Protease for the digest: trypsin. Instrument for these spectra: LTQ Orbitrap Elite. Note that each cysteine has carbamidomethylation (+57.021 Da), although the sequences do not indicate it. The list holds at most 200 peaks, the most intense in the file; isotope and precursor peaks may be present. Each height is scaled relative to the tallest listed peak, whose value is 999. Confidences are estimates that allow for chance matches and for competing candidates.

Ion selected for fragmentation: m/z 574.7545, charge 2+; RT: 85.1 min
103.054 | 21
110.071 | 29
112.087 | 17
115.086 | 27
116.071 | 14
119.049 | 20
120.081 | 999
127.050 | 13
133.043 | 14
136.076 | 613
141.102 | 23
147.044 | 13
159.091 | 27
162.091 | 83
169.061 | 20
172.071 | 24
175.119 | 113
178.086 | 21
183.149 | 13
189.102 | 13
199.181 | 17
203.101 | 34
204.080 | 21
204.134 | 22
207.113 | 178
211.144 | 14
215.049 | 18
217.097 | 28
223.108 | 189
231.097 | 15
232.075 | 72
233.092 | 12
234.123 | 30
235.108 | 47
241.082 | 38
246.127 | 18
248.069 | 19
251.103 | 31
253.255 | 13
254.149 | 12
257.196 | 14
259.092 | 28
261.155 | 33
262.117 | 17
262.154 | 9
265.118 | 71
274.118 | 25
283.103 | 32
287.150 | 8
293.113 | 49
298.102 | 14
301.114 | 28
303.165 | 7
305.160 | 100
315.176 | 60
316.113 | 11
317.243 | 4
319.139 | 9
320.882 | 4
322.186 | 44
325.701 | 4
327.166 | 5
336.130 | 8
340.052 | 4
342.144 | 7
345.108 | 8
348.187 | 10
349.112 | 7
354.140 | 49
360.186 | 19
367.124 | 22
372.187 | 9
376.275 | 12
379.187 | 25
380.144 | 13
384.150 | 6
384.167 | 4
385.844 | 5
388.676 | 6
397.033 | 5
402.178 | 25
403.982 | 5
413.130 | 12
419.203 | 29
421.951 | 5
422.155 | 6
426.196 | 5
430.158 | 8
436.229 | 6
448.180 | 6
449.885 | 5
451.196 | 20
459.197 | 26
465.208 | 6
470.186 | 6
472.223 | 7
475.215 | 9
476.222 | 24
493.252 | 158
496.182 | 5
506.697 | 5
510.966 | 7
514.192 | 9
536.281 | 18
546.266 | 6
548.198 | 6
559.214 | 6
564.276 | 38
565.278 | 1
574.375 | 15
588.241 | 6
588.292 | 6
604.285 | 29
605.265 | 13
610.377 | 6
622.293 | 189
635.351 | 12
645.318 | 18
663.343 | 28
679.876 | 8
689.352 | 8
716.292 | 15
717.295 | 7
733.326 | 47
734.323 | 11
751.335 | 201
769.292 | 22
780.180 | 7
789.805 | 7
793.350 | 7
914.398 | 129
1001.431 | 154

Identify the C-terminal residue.
It is arginine (R).

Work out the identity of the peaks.
112.09 (imm R-NH3), 120.08 (imm F), 136.08 (imm Y), 172.07 (int. GN), 175.12 (y(1)), 207.11 (a(2)), 217.10 (b(2)-H2O), 223.11 (int. SY-CO), 231.10 (int. EE-CO), 233.09 (int. SY-H2O), 234.12 (int. NF-CO), 235.11 (b(2)), 241.08 (int. EE-H2O), 251.10 (int. SY), 259.09 (int. EE), 262.12 (int. NF), 265.12 (int. YE-CO), 283.10 (int. EGN-H2O), 293.11 (int. YE), 298.10 (int. EEG-H2O), 301.11 (int. EGN), 305.16 (y(2)-NH3), 316.11 (int. EEG), 319.14 (int. GNF), 322.19 (y(2)), 380.14 (int. SYE), 419.20 (y(3)-NH3), 422.16 (int. YEE), 430.16 (int. EEGN), 436.23 (y(3)), 448.18 (int. EGNF), 476.22 (y(4)-NH3), 493.25 (y(4)), 604.29 (y(5)-H2O), 605.27 (y(5)-NH3), 622.29 (y(5)), 733.33 (y(6)-H2O), 734.32 (y(6)-H2O isotope), 751.34 (y(6)), 914.40 (y(7)), 1001.43 (y(8))

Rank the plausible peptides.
{"FSYEEGNFR": "99%"}

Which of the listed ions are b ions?
b2.

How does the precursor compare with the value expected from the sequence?
The calculated m/z comes out at 574.7540, for an error of +0.9 ppm.